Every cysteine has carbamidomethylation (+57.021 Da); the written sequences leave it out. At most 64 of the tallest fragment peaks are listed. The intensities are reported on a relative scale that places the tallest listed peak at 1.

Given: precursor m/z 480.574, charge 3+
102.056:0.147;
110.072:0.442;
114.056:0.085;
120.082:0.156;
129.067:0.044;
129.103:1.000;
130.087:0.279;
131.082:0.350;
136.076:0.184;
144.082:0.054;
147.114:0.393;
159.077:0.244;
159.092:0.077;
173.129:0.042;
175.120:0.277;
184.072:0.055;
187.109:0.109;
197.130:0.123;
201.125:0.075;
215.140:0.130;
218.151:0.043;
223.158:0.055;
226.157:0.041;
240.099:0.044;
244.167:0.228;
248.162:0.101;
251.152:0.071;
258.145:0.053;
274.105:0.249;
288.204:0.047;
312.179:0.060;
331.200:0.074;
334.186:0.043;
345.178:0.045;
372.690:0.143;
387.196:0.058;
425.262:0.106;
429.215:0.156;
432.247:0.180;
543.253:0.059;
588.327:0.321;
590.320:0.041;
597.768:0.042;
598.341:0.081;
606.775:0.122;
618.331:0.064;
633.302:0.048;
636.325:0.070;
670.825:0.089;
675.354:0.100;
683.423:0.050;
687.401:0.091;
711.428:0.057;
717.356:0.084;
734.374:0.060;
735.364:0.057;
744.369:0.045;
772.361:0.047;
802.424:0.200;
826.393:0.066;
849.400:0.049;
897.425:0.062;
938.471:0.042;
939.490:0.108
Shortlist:
1) VKEDAAGSDLPSTK, carrying a sodium ion in place of a proton (+21.982 Da) at an undetermined site	0.90
Source protein: ATP-dependent RNA helicase MSS116, mitochondrial (MSS116, Q5APM7); Position in protein: 57-70; Organism: Candida albicans
Fragment matches:
102.056:0.147 immonium E;
110.072:0.442 none;
114.056:0.085 none;
120.082:0.156 none;
129.067:0.044 none;
129.103:1.000 y1-18;
130.087:0.279 y1-17;
131.082:0.350 none;
136.076:0.184 none;
144.082:0.054 none;
147.114:0.393 y1;
159.077:0.244 none;
159.092:0.077 none;
173.129:0.042 none;
175.120:0.277 none;
184.072:0.055 none;
187.109:0.109 none;
197.130:0.123 none;
201.125:0.075 none;
215.140:0.130 none;
218.151:0.043 none;
223.158:0.055 none;
226.157:0.041 none;
240.099:0.044 none;
244.167:0.228 none;
248.162:0.101 y2;
251.152:0.071 none;
258.145:0.053 none;
274.105:0.249 none;
288.204:0.047 none;
312.179:0.060 none;
331.200:0.074 none;
334.186:0.043 none;
345.178:0.045 none;
372.690:0.143 none;
387.196:0.058 none;
425.262:0.106 none;
429.215:0.156 none;
432.247:0.180 y4;
543.253:0.059 none;
588.327:0.321 none;
590.320:0.041 none;
597.768:0.042 y12-18(2+);
598.341:0.081 none;
606.775:0.122 y12(2+);
618.331:0.064 none;
633.302:0.048 none;
636.325:0.070 none;
670.825:0.089 y13(2+);
675.354:0.100 none;
683.423:0.050 none;
687.401:0.091 none;
711.428:0.057 none;
717.356:0.084 none;
734.374:0.060 none;
735.364:0.057 none;
744.369:0.045 none;
772.361:0.047 none;
802.424:0.200 none;
826.393:0.066 y8;
849.400:0.049 none;
897.425:0.062 none;
938.471:0.042 none;
939.490:0.108 none

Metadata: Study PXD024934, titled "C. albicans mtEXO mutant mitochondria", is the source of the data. In terms of species, the sample is from Candida albicans. Conditions of this sample: material: isolated mitochondria; extract: FASP trypsin digest. For digestion, trypsin was used. Instrument used: LTQ Orbitrap Elite. Fragmentation used: HCD.